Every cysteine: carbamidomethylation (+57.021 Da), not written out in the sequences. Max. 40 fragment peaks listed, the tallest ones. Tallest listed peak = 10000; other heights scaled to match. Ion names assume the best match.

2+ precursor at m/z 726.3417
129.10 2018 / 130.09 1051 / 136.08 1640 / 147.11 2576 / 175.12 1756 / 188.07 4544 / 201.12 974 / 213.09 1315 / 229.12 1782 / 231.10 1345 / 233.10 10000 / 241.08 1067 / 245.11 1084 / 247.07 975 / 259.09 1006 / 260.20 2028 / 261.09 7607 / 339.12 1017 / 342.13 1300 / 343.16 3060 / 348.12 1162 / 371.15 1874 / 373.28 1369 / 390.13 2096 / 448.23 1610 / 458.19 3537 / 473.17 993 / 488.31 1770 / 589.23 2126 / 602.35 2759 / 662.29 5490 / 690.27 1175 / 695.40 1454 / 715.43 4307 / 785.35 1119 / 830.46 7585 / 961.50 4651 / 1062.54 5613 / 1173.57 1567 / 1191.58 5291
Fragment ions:
147.11 → y1 +K
260.20 → y2 +L
373.28 → y3 +I
488.31 → y4 +D
602.35 → y5 +N
715.43 → y6 +L
830.46 → y7 +D
961.50 → y8 +M
1062.54 → y9 +T
1191.58 → y10 +E
261.09 → b2 +ME
390.13 → b3 +E
129.10 → y1-H2O
130.09 → y1-NH3
1173.57 → y10-H2O
473.17 → b4-H2O
233.10 → a2
201.12 → internal DL-CO
213.09 → internal ET-H2O
229.12 → internal DL
231.10 → internal ET
241.08 → internal EE-H2O
247.07 → internal MD
259.09 → internal EE
343.16 → internal DLN
348.12 → internal TMD
458.19 → internal DLND
First choice: MEETMDLNDILK, probability 99%
Elemental formula: C60H102N14O23S2
Explained intensity: 75%
Observed mass: 1450.669 Da

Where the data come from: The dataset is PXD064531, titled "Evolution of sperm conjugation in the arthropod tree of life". Conditions of this sample: organism: Cuerna striata; material: spermatostyles (pooled from several males); extract: SDS-PAGE gel slice, in-gel tryptic digest; fraction: gel slice 4. The protease here was trypsin. Data were collected on Orbitrap Fusion Lumos.